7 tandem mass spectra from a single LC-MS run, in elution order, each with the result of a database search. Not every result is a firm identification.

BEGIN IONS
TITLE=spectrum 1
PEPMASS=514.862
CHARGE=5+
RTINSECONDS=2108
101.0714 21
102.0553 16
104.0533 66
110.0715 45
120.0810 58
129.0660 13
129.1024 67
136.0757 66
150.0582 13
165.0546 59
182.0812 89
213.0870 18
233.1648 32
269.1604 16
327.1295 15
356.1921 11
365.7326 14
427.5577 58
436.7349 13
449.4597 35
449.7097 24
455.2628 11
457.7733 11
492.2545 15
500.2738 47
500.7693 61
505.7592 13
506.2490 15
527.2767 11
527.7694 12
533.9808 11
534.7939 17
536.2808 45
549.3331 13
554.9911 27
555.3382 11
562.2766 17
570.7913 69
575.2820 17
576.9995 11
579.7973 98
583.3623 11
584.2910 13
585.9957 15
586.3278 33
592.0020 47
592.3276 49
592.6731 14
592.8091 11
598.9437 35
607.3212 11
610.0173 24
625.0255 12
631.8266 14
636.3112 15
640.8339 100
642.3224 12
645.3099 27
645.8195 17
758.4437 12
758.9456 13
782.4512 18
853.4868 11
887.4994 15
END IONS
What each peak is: 269.1604 y2 +HL; 356.1921 y3 +S; 455.2628 y4 +V; 583.3623 y5 +K; 782.4512 y7 +AQ; 853.4868 y8 +A; 534.7939 y10++ +NT; 640.8339 y12++ +PD; 427.5577 y12+++; 129.1024 b2++ +KK; 436.7349 b7++; 500.7693 b8++ +Q; 536.2808 b9++ +A; 579.7973 b10++ +S; 645.3099 b11++ +M; 631.8266 y12-H2O++; 492.2545 b8-NH3++; 527.2767 b9-H2O++; 527.7694 b9-NH3++; 570.7913 b10-H2O++; 636.3112 b11-H2O++; 213.0870 int PD; 327.1295 int PDN; 101.0714 immonium Q; 102.0553 immonium E; 104.0533 immonium M; 110.0715 immonium H
Candidate: KKERNTDQASMPDNTAAQKVSHL via the M+1 peak
P(correct): 0.99
Formula: C105H177N35O38S; Calculated mass: 2568.2714 Da; Matched intensity: 49%; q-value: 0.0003; Observed mass: 2569.274 Da (M+1 peak)

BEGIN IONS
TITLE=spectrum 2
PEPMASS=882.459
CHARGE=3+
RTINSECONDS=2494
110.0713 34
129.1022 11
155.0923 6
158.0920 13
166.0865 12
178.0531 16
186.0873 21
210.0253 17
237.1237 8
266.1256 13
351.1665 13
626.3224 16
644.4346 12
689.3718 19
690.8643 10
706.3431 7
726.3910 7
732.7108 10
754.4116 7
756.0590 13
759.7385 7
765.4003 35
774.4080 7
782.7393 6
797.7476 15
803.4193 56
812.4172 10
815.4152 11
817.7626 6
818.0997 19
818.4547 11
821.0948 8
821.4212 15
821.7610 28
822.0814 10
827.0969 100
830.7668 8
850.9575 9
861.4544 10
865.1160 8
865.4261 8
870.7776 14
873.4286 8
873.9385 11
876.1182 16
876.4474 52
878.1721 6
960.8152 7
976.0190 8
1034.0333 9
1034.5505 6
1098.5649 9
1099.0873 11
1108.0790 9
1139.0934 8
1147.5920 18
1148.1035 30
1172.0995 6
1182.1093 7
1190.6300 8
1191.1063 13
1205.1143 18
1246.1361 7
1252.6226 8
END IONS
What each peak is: 166.0865 y1 +F; 237.1237 y2 +A; 351.1665 y3 +N; 266.1256 b2 +HQ; 626.3224 b10++; 754.4116 b12++ +KK; 818.4547 b13++ +K; 976.0190 b16++ +SLD; 1147.5920 b19++ +DEV; 1139.0934 b19-NH3++; 876.1182 p-H2O+++; 876.4474 p-NH3+++; 110.0713 immonium H; 1148.1035 b19++ iso1
Candidate: HQDEKKKLEDKKKSLDDEVNAF via the M+1 peak
P(correct): 0.85
Formula: C114H186N32O40; Calculated mass: 2643.3504 Da; Matched intensity: 26%; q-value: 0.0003; Observed mass: 2644.355 Da (M+1 peak)

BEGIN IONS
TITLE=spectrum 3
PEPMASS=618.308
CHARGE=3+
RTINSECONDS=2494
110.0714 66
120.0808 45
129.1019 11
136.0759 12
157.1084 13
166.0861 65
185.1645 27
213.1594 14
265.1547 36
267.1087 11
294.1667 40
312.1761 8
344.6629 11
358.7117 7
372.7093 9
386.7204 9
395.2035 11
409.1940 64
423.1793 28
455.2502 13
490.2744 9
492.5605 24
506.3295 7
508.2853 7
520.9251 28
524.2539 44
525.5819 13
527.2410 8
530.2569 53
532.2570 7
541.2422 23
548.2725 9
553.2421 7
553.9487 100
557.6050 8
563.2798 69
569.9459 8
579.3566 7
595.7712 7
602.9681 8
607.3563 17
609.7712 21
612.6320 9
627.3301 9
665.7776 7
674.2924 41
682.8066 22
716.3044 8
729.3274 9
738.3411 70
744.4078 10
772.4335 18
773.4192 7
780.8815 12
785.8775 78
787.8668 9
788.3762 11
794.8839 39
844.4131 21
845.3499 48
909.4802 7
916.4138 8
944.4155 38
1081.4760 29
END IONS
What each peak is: 166.0861 y1 +F; 265.1547 y2 +V; 506.3295 y4 +KL; 772.4335 y6 +HQ(deam); 386.7204 y6++; 909.4802 y7 +H; 455.2502 y7++; 294.1667 b2 +RH; 409.1940 b3 +D; 553.2421 b5 +SG; 716.3044 b6 +Y; 845.3499 b7 +E; 423.1793 b7++; 944.4155 b8 +V; 1081.4760 b9 +H; 541.2422 b9++; 609.7712 b10++ +H; 674.2924 b11++ +Q(deam); 738.3411 b12++ +K; 794.8839 b13++ +L; 844.4131 b14++ +V; 665.7776 b11-NH3++; 729.3274 b12-H2O++; 785.8775 b13-H2O++; 612.6320 p-NH3+++; 185.1645 int LV-CO; 213.1594 int LV; 267.1087 int HQ(deam); 395.2035 int HQ(deam)K; 508.2853 int HQ(deam)KL; 532.2570 int HHQ(deam)K; 110.0714 immonium H; 120.0808 immonium F; 136.0759 immonium Y
Candidate: RHDSGYEVHHQ(deam)KLVF
P(correct): 0.99
Formula: C83H121N25O24; Calculated mass: 1851.9016 Da; Matched intensity: 63%; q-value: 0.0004; Observed mass: 1851.902 Da

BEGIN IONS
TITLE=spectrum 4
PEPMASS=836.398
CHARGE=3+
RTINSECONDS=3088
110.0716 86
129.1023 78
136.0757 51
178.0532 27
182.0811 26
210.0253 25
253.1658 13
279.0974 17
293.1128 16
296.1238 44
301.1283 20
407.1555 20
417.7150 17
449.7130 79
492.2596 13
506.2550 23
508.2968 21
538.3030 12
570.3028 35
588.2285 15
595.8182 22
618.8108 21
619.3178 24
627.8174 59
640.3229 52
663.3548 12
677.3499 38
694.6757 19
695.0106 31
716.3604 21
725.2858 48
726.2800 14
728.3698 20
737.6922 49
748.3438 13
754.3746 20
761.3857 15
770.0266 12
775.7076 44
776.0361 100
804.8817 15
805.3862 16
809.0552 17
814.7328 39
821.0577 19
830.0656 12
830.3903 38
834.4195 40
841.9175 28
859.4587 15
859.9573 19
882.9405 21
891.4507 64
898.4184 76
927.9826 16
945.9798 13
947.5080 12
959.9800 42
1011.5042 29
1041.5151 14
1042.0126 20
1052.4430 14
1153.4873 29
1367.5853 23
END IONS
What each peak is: 182.0811 y1 +Y; 296.1238 y2 +N; 588.2285 y4 +YE; 725.2858 y5 +H; 1052.4430 y8 +NNV; 1153.4873 y9 +T; 1367.5853 y11 +DV; 748.3438 y12++ +K; 804.8817 y13++ +L; 508.2968 b4; 898.4184 b7 +M(ox)QD; 449.7130 b7++; 1011.5042 b8 +L; 506.2550 b8++; 570.3028 b9++ +K; 627.8174 b10++ +D; 677.3499 b11++ +V; 841.9175 b14++ +TNN; 891.4507 b15++ +V; 959.9800 b16++ +H; 1041.5151 b17++ +Y; 279.0974 y2-NH3; 407.1555 y3-H2O; 253.1658 b2-NH3; 834.4195 b7-CH4SO; 947.5080 b8-CH4SO; 618.8108 b10-H2O++; 882.9405 b15-NH3++; 814.7328 p-CH4SO+++; 830.0656 p-H2O+++; 830.3903 p-NH3+++; 293.1128 int YE; 301.1283 int HY; 110.0716 immonium H; 136.0757 immonium Y; 619.3178 b10-H2O++ iso1; 805.3862 y13++ iso1; 1042.0126 b17++ iso1
Candidate: IRTHM(ox)QDLKDVTNNVHYENY via the M+1 peak
P(correct): 0.99
Formula: C107H164N32O36S; Calculated mass: 2505.1707 Da; Matched intensity: 63%; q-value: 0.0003; Observed mass: 2506.172 Da (M+1 peak)

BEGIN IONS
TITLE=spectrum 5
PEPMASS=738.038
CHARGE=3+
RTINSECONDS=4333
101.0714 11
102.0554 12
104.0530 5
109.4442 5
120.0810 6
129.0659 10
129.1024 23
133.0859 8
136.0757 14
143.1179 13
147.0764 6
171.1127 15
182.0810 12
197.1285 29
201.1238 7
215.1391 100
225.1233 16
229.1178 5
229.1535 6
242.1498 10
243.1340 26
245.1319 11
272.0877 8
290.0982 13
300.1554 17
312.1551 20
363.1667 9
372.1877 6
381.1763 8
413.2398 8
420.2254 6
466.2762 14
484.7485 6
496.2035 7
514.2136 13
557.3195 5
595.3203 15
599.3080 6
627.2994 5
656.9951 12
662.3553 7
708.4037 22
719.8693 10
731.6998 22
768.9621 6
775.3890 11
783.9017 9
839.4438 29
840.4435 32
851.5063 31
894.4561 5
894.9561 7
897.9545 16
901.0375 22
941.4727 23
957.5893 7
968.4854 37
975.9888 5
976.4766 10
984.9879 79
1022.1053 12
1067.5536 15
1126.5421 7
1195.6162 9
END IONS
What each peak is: 182.0810 y1 +Y; 466.2762 y3 +RK; 595.3203 y4 +E; 708.4037 y5 +L; 839.4438 y6 +M; 420.2254 y6++; 968.4854 y7 +E; 484.7485 y7++; 1067.5536 y8 +V; 1195.6162 y9 +Q; 662.3553 y10++ +K; 719.8693 y11++ +D; 783.9017 y12++ +Q; 840.4435 y13++ +L; 897.9545 y14++ +D; 941.4727 y15++ +S; 984.9879 y16++ +S; 656.9951 y16+++; 243.1340 b2 +EL; 147.0764 y2-NH3++; 775.3890 y12-NH3++; 975.9888 y16-H2O++; 976.4766 y16-NH3++; 225.1233 b2-H2O; 312.1551 b3-H2O; 514.2136 b5-H2O; 627.2994 b6-H2O; 1126.5421 b10-H2O; 102.0554 a1; 215.1391 a2; 731.6998 p-H2O+++; 201.1238 int LS; 229.1178 int DL; 242.1498 int LQ; 245.1319 int ML; 272.0877 int SSD-H2O; 290.0982 int SSD; 372.1877 int QDK; 101.0714 immonium Q; 104.0530 immonium M; 136.0757 immonium Y
Candidate: ELSSDLQDKQVEMLERKY via the M+1 peak
P(correct): 0.99
Formula: C94H155N25O34S; Calculated mass: 2210.0889 Da; Matched intensity: 73%; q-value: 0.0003; Observed mass: 2211.092 Da (M+1 peak)

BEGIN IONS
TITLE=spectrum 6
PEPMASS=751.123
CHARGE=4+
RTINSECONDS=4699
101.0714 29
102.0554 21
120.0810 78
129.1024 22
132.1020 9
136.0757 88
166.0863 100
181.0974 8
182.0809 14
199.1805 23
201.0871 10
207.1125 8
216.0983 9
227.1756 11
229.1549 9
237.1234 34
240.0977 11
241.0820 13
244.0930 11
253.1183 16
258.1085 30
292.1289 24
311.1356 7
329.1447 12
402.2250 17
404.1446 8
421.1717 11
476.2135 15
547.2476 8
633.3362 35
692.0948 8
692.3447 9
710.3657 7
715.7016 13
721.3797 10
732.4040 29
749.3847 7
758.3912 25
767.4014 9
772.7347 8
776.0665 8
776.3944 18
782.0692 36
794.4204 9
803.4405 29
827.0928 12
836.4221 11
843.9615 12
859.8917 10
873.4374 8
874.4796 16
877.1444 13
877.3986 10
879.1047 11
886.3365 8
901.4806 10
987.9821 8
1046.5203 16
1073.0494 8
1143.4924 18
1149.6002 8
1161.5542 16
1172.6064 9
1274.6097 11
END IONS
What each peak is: 166.0863 y1 +F; 237.1234 y2 +A; 633.3362 b5; 732.4040 b6 +V; 803.4405 b7 +A; 402.2250 b7++; 874.4796 b8 +A; 1046.5203 b10 +GD; 1161.5542 b11 +D; 794.4204 b15++; 843.9615 b16++ +V; 901.4806 b17++ +D; 1073.0494 b20++ +QSQ; 715.7016 b20+++; 758.3912 b21+++ +Q; 1172.6064 b22++ +A; 782.0692 b22+++; 836.4221 b23+++ +Y; 879.1047 b24+++ +Q; 476.2135 y4-H2O; 201.0871 int AE; 216.0983 int QS; 240.0977 int QE-H2O; 244.0930 int DQ; 258.1085 int QE; 292.1289 int YQ; 311.1356 int QEA-H2O; 329.1447 int QEA; 421.1717 int YQE; 101.0714 immonium Q; 102.0554 immonium E; 120.0810 immonium F; 136.0757 immonium Y
Candidate: RYLAEVAAGDDKKGIVDQSQQAYQEAF via the M+1 peak
P(correct): 0.99
Formula: C131H202N36O45; Calculated mass: 2999.4625 Da; Matched intensity: 70%; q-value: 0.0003; Observed mass: 3000.463 Da (M+1 peak)

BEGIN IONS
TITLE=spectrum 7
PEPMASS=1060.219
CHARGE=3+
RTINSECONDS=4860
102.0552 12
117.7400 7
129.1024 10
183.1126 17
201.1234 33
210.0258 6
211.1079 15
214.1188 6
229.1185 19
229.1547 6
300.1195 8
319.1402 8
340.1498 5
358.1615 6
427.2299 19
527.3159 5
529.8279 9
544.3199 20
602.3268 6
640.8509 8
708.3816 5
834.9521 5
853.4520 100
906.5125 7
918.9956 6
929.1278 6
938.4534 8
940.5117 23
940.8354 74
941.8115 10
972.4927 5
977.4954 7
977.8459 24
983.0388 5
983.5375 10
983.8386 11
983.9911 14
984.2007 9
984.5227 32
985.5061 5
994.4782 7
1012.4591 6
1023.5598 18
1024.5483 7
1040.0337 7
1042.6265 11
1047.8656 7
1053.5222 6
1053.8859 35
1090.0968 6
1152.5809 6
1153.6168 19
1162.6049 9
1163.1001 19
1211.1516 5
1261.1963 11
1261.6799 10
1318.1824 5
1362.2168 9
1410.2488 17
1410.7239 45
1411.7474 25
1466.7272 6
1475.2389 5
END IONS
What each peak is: 544.3199 y4; 853.4520 y7 +PPD; 427.2299 y7++; 1023.5598 y9 +GI; 640.8509 y11++ +KE; 918.9956 y16++; 983.0388 y17++ +K; 1261.1963 y22++; 1362.2168 y24++ +SD; 1410.7239 y25++ +P; 940.8354 y25+++; 983.8386 y26+++ +E; 229.1185 b2 +EV; 358.1615 b3 +E; 1163.1001 b21++; 211.1079 b2-H2O; 340.1498 b3-H2O; 102.0552 a1; 201.1234 a2; 1053.8859 p-H2O+++; 214.1188 int NV; 300.1195 int PSD; 983.5375 y17++ iso1
Candidate: EVEPSDTIENVKAKIQ(deam)DKEGIPPDQQRL via the M+1 peak
P(correct): 0.80
Could also be: EVEPSDTIENVKAKIQDKEGIPPDQQRL via the M+2 peak (0.05)
A deamidated peptide is hard to tell from a heavier isotope of the unmodified one.
Observed mass: 3177.635 Da (M+1 peak)

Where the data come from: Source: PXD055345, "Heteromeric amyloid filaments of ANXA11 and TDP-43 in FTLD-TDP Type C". Sampled organism(s): Homo sapiens. Sample details: material: prefrontal cortex, sarkosyl-insoluble filament extract; clinical group: FTLD-TDP type C; extract: sarkosyl-insoluble, chymotrypsin digest; fraction: 3. Protein digestion was performed with chymotrypsin. Fragment spectra were generated by HCD and measured on Q Exactive Plus.